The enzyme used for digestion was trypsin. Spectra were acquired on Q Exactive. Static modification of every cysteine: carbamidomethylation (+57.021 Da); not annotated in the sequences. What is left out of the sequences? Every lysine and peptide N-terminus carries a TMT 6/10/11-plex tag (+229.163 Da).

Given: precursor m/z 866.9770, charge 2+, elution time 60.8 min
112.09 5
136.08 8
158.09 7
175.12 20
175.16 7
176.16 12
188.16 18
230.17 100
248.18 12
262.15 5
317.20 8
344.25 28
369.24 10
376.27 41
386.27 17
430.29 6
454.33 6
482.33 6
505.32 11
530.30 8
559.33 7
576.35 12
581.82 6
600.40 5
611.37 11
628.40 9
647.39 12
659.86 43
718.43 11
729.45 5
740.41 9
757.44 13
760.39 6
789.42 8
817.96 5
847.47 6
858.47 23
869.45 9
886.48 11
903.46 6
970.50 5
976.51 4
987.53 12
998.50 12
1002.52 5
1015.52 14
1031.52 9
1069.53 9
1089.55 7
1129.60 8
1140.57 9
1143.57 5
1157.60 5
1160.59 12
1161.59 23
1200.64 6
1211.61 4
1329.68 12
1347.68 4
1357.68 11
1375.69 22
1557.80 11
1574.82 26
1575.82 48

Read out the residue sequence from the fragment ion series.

Given a precursor m/z of 866.9770 and a charge of 2+, the neutral mass equals 1731.939 Da.

In the y series, reading runs from the C-terminus and begins at water plus a proton (19.018):
y1 376.27: +357.25 = K(+229.16)
y2 505.32: +129.05 = E
y3 576.35: +71.03 = A
y4 647.39: +71.04 = A
y5 718.43: +71.04 = A
y6 847.47: +129.04 = E
y7 976.51: +129.04 = E
y? 1347.68: +371.17 = an unassigned stretch
The last y ion falls 385.27 short of MH+, which corresponds to R with the terminal +229.16

Stepping through the b ions from the N-terminus, beginning from a proton (1.007):
b1 386.27: +385.26 = R with the terminal +229.16
b3 628.40: +242.13 = possibly E + L/I (order not shown)
b4 757.44: +129.04 = E
b5 886.48: +129.04 = E
b6 1015.52: +129.04 = E
b8 1157.60: +142.08 = a gap consistent with A + A
b10 1357.68: +200.08 = possibly A + E (order not shown)
Spacing between the final b ion and MH+ minus water: 357.26 = K(+229.16)

Putting the steps together: R[242.13 Da]EEEAAAEK. This is not a full sequence.

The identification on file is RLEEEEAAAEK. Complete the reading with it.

Gap 242.13 -> LE (242.127)
Calculated mass 1731.941 Da; observed 1731.939 Da.

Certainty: 99%
Fragment ions:
112.09 → imm(R-NH3)
230.17 → tag ion
376.27 → y1
386.27 → b1
482.33 → b2-NH3
505.32 → y2
559.33 → y3-NH3
576.35 → y3
600.40 → a3
611.37 → b3-NH3
628.40 → b3
647.39 → y4
718.43 → y5
729.45 → a4
740.41 → b4-NH3
757.44 → b4
847.47 → y6
858.47 → parent-NH3++
869.45 → b5-NH3
886.48 → b5
976.51 → y7
987.53 → a6
998.50 → b6-NH3
1015.52 → b6
1069.53 → b7-NH3
1129.60 → a8
1140.57 → b8-NH3
1157.60 → b8
1211.61 → b9-NH3
1329.68 → y10-H2O
1347.68 → y10
1357.68 → b10